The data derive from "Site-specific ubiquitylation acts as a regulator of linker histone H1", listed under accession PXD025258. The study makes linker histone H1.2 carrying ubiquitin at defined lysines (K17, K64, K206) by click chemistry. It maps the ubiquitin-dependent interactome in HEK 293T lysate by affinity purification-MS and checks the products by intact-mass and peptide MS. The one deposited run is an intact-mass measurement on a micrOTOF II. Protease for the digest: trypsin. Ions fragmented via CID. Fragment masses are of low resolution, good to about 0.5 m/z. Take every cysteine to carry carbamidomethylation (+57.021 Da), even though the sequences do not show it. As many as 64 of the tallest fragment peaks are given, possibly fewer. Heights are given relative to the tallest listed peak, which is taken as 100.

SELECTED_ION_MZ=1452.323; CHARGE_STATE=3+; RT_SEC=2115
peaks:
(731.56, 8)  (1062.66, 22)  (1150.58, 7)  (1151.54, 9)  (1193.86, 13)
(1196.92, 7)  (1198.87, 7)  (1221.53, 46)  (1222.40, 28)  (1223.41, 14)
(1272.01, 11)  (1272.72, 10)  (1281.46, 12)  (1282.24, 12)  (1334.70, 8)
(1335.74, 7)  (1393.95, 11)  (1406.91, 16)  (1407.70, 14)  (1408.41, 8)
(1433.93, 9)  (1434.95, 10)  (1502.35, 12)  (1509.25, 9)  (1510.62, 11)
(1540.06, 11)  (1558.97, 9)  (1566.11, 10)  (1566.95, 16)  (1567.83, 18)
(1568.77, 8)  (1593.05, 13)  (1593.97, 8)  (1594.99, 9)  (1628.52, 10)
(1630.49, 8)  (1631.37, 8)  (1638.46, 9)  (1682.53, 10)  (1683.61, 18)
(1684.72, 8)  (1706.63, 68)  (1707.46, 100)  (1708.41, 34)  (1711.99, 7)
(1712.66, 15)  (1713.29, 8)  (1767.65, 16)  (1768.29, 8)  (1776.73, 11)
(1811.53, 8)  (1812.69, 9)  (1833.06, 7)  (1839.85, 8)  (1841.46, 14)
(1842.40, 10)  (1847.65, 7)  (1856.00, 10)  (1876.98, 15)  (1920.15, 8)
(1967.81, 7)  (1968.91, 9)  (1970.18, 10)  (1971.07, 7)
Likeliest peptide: VSIDTSSLQYENDDLMRPDFNNDDYAIACCVSPM[+15.9949]VVGK, 0.90
Modified residues: oxidation on M34
Calculated monoisotopic mass: 4353.9174 Da
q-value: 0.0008
Observed mass: 4353.947 Da
Order not fixed by the main ion series: V1-T5, Y10-M16, P18-N21, N22-A26, I27-C29, C30-K38
Peak annotations: 1272.72 [y22(2+)]; 1712.66 [y29(2+)]; 1776.73 [y30(2+)]; 1833.06 [y31(2+)]; 1876.98 [y32(2+)]; 1920.15 [y33(2+)]; 1967.81 [b17]; 1221.53 [b21(2+)]; 1510.62 [b26(2+)]; 1682.53 [b29(2+)]; 1566.95 [y27(2+) or b27(2+)]; 1811.53 [b31(2+) or b16]; 1968.91 [b17 iso1]